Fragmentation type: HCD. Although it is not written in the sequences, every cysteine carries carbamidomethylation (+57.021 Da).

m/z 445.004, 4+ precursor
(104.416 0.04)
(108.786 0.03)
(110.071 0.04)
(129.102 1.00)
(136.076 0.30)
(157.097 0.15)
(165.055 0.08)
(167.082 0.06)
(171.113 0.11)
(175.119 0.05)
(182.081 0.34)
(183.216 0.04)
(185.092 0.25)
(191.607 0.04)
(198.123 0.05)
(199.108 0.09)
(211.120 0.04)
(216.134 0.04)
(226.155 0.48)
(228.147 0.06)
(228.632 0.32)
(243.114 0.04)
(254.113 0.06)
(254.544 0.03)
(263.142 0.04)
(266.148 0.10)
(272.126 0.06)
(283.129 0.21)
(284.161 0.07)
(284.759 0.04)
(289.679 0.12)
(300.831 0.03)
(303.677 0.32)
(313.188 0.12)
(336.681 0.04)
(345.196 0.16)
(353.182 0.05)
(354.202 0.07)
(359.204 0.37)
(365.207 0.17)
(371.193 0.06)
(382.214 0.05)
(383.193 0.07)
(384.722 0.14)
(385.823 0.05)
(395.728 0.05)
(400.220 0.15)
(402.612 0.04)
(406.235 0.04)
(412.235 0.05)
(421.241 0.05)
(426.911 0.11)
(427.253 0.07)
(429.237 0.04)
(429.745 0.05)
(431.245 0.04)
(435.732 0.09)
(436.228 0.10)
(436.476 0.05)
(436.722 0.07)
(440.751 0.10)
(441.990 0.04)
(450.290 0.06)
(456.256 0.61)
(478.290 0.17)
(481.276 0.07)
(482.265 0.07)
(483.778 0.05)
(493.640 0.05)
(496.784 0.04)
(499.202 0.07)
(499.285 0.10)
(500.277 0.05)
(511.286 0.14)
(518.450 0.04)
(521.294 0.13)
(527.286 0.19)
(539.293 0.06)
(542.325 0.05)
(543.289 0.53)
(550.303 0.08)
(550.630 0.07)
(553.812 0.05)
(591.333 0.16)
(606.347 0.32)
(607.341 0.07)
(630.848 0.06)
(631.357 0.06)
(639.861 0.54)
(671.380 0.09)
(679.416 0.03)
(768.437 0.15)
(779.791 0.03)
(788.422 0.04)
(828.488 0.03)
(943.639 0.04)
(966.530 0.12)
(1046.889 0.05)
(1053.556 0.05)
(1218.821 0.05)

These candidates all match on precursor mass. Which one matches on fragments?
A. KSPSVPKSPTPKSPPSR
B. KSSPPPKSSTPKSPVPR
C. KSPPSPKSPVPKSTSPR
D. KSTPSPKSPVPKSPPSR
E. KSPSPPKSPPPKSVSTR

Best fit: A
Compare the matched b and y ions: 24 for A, 5 for B, 7 for C, 12 for D and 7 for E.

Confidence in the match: 99%
What each peak is: 456.26: y4; 639.86: y12^2; 543.29: y5; 226.16: int. PK; 359.20: y3; 228.63: y4^2; 185.09: int. SP; 527.29: y10^2; 591.33: y11^2; 768.44: y7; 400.22: b4; 157.10: b3^2; 384.72: y7^2; 511.29: int. PKSPT; 521.29: y15^3; 966.53: y9; 313.19: b3; 426.91: y12^3; 499.29: b5; 266.15: int. PSV-H2O; 440.75: p-NH3^4; 671.38: y6; 199.11: b2-NH3; 550.30: y16^3; 383.19: b4-NH3; 284.16: int. PSV; 481.28: b5-H2O; 482.27: b5-NH3; 354.20: b7-NH3^2; 272.13: int. SPS; 254.11: int. SPS-H2O; 631.36: y12-NH3^2; 167.08: int. SP-H2O; 371.19: int. SPSV; 630.85: y12-H2O^2; 382.21: b4-H2O; 175.12: y1; 198.12: b2-H2O; 483.78: y9^2; 1053.56: y10; 553.81: b11^2; 216.13: b2; 406.24: b8^2; 263.14: y5-H2O^2; 191.61: b4-H2O^2